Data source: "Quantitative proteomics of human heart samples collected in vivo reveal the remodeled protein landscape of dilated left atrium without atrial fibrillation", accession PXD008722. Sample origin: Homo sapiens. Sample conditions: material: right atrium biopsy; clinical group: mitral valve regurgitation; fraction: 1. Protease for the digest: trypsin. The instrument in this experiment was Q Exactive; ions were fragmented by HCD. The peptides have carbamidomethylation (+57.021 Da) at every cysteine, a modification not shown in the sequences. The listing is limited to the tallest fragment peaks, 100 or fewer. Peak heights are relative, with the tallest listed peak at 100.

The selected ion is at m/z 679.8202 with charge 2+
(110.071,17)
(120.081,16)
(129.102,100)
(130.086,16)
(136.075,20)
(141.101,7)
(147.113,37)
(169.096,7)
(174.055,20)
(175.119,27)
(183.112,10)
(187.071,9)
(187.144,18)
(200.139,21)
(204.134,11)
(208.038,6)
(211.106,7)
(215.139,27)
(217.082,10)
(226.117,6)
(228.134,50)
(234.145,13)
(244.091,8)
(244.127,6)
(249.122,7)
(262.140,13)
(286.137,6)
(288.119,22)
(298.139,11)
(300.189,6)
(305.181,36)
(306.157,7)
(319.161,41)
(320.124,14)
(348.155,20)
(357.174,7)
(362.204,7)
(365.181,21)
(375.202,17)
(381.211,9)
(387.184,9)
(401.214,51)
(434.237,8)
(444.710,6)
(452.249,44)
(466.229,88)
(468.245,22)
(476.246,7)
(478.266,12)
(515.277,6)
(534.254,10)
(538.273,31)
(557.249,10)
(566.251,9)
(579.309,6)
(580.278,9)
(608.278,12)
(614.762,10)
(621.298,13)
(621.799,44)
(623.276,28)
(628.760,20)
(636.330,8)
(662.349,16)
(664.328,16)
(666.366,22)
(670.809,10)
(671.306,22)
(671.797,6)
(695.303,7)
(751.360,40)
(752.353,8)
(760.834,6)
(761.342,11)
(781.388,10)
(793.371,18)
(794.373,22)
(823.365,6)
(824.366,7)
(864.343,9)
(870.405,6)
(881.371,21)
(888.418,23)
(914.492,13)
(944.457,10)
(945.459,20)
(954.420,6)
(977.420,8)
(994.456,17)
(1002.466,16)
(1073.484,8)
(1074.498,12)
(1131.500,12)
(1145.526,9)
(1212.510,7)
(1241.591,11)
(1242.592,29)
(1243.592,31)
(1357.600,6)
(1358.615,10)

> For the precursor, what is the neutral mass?
Neutral mass = 2 × (m/z − 1.00728) = 1357.626 Da.

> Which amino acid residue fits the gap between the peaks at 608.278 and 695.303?
The match is serine (S): gap 87.025, residue mass 87.032.

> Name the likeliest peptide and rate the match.
LNENHSGELW(+31.99)K, probability 90%

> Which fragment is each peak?
y1 = 147.11 | y2 = 365.18 | y3 = 478.27 | y5 = 664.33 | y6 = 751.36 | y7 = 888.42 | y7++ = 444.71 | y8 = 1002.47 | y9 = 1131.50 | y9++ = 566.25 | y10++ = 623.28 | b2 = 228.13 | b3 = 357.17 | b5 = 608.28 | b6 = 695.30 | b6++ = 348.16 | b8 = 881.37 | b9 = 994.46 | b10 = 1212.51 | y1-H2O = 129.10 | y1-NH3 = 130.09 | y7-H2O = 870.41 | y9-H2O++ = 557.25 | y10-NH3++ = 614.76 | b2-NH3 = 211.11 | b8-NH3 = 864.34 | b9-NH3 = 977.42 | a2 = 200.14 | a5 = 580.28 | precursor-H2O++ = 670.81 | precursor-NH3++ = 671.31 | internal-SGEL = 387.18 | immonium H = 110.07